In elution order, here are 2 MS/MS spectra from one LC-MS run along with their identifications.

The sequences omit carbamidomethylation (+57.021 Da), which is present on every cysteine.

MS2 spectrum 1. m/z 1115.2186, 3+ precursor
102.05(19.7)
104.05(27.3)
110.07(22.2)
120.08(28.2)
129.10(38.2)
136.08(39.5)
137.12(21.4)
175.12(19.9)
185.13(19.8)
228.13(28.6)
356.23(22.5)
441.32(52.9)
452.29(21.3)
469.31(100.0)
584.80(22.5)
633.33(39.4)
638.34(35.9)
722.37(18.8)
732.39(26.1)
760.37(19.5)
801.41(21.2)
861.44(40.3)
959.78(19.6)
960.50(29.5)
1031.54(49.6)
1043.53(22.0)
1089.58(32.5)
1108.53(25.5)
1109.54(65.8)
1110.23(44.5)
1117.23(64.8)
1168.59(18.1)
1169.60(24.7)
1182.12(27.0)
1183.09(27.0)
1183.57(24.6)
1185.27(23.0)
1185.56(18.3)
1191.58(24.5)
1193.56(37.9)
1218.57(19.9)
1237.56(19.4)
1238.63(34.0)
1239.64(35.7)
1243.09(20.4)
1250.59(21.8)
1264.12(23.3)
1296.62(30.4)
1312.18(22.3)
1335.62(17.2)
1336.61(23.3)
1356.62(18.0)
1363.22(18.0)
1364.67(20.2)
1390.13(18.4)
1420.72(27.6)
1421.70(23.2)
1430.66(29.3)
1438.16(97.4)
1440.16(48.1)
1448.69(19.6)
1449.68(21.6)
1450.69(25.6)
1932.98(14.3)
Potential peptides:
  KLNIPADQVELSMGMSADFQHAVEVGSTNVR, probability 90%
PTMs: none
Calculated monoisotopic mass: 3342.6337 Da
Error: +0.1 ppm
Precursor neutral mass: 3342.634 Da
What each peak is: {"102.05": "imm. E", "104.05": "imm. M", "110.07": "imm. H", "120.08": "imm. F", "175.12": "y1", "356.23": "b3", "441.32": "a4", "452.29": "b4-NH3", "469.31": "b4", "584.80": "y11^2", "633.33": "y6", "722.37": "y13^2", "732.39": "y7", "861.44": "y8", "960.50": "y9", "1031.54": "y10", "1109.54": "parent-NH3^3", "1168.59": "y11", "1169.60": "y11 13C", "1183.57": "b22-H2O^2", "1296.62": "y24^2", "1438.16": "y27^2"}

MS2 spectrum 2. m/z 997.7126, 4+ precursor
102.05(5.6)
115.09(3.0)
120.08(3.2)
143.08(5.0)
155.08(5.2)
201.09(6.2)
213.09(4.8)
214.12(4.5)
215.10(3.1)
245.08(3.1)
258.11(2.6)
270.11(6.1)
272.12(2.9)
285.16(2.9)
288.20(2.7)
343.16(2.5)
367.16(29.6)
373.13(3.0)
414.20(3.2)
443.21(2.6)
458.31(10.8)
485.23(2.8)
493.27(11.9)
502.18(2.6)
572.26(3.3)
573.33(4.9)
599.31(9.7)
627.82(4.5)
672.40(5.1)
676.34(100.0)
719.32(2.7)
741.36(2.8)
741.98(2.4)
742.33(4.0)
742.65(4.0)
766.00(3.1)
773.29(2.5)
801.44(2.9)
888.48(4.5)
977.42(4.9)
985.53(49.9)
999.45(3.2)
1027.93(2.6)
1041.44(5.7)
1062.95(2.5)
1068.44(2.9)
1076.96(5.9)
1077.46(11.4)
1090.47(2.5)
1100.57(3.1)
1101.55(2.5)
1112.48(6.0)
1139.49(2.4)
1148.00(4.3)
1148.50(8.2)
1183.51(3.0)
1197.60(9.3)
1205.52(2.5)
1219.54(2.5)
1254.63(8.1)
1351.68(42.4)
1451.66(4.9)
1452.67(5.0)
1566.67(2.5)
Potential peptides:
  VDIDEFDENKFVDEQEEAAAAAAEPGPDPSEVDGLLR, probability 99%
PTMs: none
Calculated monoisotopic mass: 3986.8181 Da
Error: +0.8 ppm
Precursor neutral mass: 3986.821 Da
What each peak is: {"102.05": "imm. E", "115.09": "int AA-CO", "120.08": "imm. F", "143.08": "int AA", "155.08": "int PG", "201.09": "int EA", "213.09": "int PD", "214.12": "int AAA", "215.10": "b2", "245.08": "int DE", "258.11": "int EQ", "270.11": "int GPD", "272.12": "int EAA", "285.16": "int AAAA", "288.20": "y2", "343.16": "int EAAA", "367.16": "int PGPD", "373.13": "int DEQ", "443.21": "b4", "458.31": "y4", "493.27": "y9^2", "502.18": "int DEQE", "572.26": "b5", "573.33": "y5", "599.31": "y11^2", "627.82": "y12^2", "672.40": "y6", "676.34": "y13^2", "719.32": "b6", "801.44": "y7", "888.48": "y8", "985.53": "y9", "1041.44": "b17^2", "1068.44": "b18-NH3^2", "1076.96": "b18^2", "1077.46": "b18^2 13C", "1100.57": "y10", "1112.48": "b19^2", "1139.49": "b20-NH3^2", "1148.00": "b20^2", "1148.50": "b20^2 13C", "1183.51": "b21^2", "1197.60": "y11", "1205.52": "b10", "1254.63": "y12", "1351.68": "y13", "1451.66": "b12", "1452.67": "b12 13C"}

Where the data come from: Source species: Homo sapiens. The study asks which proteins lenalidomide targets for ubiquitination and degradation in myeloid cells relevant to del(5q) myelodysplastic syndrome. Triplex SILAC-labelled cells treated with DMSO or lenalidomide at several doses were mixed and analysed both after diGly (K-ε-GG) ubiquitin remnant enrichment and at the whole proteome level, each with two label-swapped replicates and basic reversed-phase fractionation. Sample conditions: extract: whole proteome; method: triplex SILAC (light/medium/heavy), basic reversed-phase fractionation, Q Exactive; silac mix: light lenalidomide 1 uM, medium lenalidomide 10 uM, heavy DMSO; fraction: 13. The digesting enzyme was trypsin. Acquired with HCD fragmentation.